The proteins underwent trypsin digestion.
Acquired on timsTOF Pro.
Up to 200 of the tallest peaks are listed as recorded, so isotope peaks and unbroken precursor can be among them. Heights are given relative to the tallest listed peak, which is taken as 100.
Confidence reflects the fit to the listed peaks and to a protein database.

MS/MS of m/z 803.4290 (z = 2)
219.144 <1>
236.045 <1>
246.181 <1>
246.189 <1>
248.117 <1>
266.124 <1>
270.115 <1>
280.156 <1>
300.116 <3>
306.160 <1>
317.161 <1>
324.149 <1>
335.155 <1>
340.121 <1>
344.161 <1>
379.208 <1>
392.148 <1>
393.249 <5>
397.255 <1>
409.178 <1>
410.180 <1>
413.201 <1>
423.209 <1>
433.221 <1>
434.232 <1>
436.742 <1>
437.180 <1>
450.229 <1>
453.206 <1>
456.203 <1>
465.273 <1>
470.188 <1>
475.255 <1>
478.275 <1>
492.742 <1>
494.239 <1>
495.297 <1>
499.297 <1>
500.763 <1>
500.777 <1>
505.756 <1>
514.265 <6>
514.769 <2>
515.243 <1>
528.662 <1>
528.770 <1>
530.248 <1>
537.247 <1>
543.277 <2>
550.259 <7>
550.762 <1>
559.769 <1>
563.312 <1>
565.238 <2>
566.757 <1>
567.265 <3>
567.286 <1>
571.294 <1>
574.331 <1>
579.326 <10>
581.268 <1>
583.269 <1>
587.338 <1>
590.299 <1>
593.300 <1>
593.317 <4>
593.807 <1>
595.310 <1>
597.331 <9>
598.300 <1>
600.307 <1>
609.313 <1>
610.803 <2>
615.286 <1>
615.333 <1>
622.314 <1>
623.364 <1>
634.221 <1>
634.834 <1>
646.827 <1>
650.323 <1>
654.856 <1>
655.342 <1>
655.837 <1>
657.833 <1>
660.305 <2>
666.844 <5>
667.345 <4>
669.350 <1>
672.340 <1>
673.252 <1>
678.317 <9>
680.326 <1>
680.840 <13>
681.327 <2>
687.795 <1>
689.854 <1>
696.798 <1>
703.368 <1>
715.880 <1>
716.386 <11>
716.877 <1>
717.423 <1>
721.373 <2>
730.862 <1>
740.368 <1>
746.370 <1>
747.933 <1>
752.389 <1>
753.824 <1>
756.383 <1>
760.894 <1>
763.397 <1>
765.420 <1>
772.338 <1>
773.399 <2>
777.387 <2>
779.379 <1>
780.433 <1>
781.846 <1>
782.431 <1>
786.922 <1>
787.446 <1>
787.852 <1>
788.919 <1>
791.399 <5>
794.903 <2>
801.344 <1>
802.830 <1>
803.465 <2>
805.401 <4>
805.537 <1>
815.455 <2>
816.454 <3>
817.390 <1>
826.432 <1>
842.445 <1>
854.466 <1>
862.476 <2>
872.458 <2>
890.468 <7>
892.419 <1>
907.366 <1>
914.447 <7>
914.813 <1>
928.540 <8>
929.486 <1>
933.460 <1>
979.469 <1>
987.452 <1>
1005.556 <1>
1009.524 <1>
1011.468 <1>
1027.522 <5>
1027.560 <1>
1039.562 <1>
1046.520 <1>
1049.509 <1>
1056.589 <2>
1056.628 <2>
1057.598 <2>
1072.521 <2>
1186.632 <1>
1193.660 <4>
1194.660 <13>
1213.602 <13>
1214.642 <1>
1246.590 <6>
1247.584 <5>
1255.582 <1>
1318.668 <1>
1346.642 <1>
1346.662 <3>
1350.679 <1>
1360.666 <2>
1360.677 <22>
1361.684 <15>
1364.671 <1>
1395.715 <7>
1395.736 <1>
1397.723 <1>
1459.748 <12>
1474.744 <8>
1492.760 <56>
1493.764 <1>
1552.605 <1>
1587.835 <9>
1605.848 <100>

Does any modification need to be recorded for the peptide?
No modification to report.

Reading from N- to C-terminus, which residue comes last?
Lysine, i.e. K.

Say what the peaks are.
246.181 [y(2)], 393.249 [y(3)], 579.326 [y(4)], 716.386 [y(5)], 815.455 [y(6)], 928.540 [y(7)], 1056.589 [y(8)], 1193.660 [y(9)], 597.331 [y(9)++], 1395.715 [y(11)], 1492.760 [y(12)], 413.201 [b(4)], 550.259 [b(5)], 678.317 [b(6)], 791.399 [b(7)], 890.468 [b(8)], 1027.522 [b(9)], 514.265 [b(9)++], 1213.602 [b(10)], 1360.677 [b(11)], 680.840 [b(11)++], 1459.748 [b(12)], 1039.562 [y(8)-NH3], 689.854 [y(11)-NH3++], 1474.744 [y(12)-H2O], 660.305 [b(6)-H2O], 773.399 [b(7)-H2O], 872.458 [b(8)-H2O], 1009.524 [b(9)-H2O], 505.756 [b(9)-NH3++], 598.300 [b(10)-H2O++], 672.340 [b(11)-NH3++], 721.373 [b(12)-H2O++], 650.323 [a(6)], 862.476 [a(8)], 794.903 [p-NH3++], 1605.848 [p], 266.124 [int. HQ], 300.116 [int. PSD], 340.121 [int. SDH], 379.208 [int. HQI], 423.209 [int. VHW], 433.221 [int. WFV], 478.275 [int. HQIV], 565.238 [int. PSDHQ], 514.769 [b(9)++ 13C], 1057.598 [y(8) 13C], 1361.684 [b(11) 13C], 1493.764 [y(12) 13C]

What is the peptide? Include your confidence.
IPSDHQIVHWFVK
Chance of being right: 0.99

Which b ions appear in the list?
b4, b5, b6, b7, b8, b9, b10, b11 and b12.

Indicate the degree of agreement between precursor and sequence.
The expected m/z is 803.4304, making the error -1.8 ppm.

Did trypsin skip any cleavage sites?
Count: 0.

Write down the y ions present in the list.
y2, y3, y4, y5, y6, y7, y8, y9, y11 and y12.